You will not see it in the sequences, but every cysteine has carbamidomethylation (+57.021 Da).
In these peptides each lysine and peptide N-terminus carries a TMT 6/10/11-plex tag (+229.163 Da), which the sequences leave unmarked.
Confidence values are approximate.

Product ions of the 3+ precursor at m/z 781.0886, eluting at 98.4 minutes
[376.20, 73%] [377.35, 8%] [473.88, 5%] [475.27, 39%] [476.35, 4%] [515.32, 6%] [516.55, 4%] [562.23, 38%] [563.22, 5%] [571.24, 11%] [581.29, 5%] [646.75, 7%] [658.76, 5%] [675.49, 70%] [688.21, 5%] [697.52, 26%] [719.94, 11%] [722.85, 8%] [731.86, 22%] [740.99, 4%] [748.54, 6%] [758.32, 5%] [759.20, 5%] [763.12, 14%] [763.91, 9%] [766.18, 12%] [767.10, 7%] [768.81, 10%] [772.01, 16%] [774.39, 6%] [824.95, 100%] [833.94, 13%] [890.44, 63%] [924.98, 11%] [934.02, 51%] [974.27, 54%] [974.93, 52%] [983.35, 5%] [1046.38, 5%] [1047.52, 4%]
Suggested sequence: MPTSWLAEM[Oxidation]TSSVISVK
Estimated confidence: 0.50
Alternative assignments: M[Oxidation]PTSWLAEMTSSVISVK (confidence 0.40)
Positional isomers that this scan does not fully resolve.
Protein: Coxsackievirus and adenovirus receptor (CXADR, P78310)
Interpreted peaks for the leading candidate: b13-H2O++ (824.95), y1 (376.20), y4 (675.49), b14++ (890.44), b15++ (934.02), y2 (475.27), y3 (562.23), b10++ (697.52), b11-H2O++ (731.86), b13++ (833.94), b15-H2O++ (924.98), y1 13C (377.35), b9++ (646.75), y5 (774.39), y3 13C (563.22), b16++ (983.35), y2 13C (476.35), b11++ (740.99)

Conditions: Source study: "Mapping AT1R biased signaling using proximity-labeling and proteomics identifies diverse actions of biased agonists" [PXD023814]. Sample: Homo sapiens. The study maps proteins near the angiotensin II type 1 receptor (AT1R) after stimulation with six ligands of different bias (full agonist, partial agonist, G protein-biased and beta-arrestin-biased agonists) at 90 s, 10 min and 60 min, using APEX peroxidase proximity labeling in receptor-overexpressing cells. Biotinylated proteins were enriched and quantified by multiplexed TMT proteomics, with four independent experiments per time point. Experimental condition: material: cells (streptavidin-enriched proximity-labeled proteins); genotype: doxycycline-inducible AT1R-APEX overexpression; extract: biotin-streptavidin enrichment; method: TMT multiplexed labeling, Orbitrap. Proteolysis was carried out with trypsin. Fragmentation type: CID. Fragment tolerance: 0.5 m/z.